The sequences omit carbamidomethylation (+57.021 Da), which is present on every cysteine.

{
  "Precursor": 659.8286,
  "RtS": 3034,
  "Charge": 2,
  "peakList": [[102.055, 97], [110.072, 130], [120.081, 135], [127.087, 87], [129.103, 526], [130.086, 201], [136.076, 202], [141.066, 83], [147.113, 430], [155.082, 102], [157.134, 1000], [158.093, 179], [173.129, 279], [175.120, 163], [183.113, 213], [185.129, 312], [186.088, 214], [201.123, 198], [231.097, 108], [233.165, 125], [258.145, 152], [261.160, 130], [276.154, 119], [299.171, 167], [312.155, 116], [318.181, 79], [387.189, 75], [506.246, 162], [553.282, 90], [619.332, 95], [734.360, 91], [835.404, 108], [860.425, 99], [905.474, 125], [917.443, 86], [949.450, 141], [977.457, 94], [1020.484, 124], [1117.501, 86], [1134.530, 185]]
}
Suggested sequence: AINANTDLTEEK
Estimated probability: 99%
Runners-up: none
Molecular formula: C54H91N15O23 | Calculated mass: 1317.6412 Da | Explained intensity: 64% | Cleavages seen: 9 of 11 | Source protein: NOT2/NOT3/NOT5 C-terminal domain-containing protein (tag-153, H2L031) | Residues: 389-400 | Protein's organism: Caenorhabditis elegans | Measured neutral mass: 1317.643 Da
Ion assignments:
E immonium: 102.055
y1-H2O: 129.103
y1-NH3: 130.086
y1: 147.113
a2: 157.134
int. NA-CO: 158.093
b2: 185.129
int. NA: 186.088
int. TE: 231.097
y2-H2O: 258.145
y2: 276.154
b3: 299.171
y3-H2O: 387.189
y4: 506.246
y5: 619.332
y6: 734.360
y7: 835.404
y8: 949.450
y9: 1020.484
y10-NH3: 1117.501
y10: 1134.530

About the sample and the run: Species in the dataset: Caenorhabditis elegans and Homo sapiens. Digest: trypsin. Run on Q Exactive HF, fragmented with HCD.